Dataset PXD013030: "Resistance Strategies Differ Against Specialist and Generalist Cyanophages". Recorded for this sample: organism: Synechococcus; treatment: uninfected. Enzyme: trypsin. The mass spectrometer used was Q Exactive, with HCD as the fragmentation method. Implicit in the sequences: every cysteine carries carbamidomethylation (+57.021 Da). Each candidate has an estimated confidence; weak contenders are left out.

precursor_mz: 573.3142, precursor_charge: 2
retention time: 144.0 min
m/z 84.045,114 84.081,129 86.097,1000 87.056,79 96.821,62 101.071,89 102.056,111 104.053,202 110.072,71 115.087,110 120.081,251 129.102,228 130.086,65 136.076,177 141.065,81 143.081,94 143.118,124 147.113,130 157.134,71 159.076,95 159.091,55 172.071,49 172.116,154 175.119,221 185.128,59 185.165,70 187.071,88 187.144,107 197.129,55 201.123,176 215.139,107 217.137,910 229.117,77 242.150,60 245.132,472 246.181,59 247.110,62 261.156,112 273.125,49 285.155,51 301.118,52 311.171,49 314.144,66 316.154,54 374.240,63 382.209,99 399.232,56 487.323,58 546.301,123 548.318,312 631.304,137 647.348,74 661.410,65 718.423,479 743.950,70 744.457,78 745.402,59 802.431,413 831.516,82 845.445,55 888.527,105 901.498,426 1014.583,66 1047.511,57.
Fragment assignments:
y1 +K: 147.11
y2 +N: 261.16
y3 +L: 374.24
y4 +L: 487.32
y6 +EE: 745.40
y7 +G: 802.43
y8 +V: 901.50
y9 +L: 1014.58
b2 +ML: 245.13
y1-H2O: 129.10
y1-NH3: 130.09
a2: 217.14
int. GE-CO: 159.08
int. GE: 187.07
immonium E-H2O: 84.05
immonium K-NH3: 84.08
immonium L/I: 86.10
immonium N: 87.06
immonium E: 102.06
immonium M: 104.05
Sequence: MLVGEELLNK [99%]
PTMs: none
Monoisotopic mass: 1144.6162 Da
Precursor mass error: -2.0 ppm
Explained intensity: 51%
Observed mass: 1144.614 Da
Order not fixed by the main ion series: none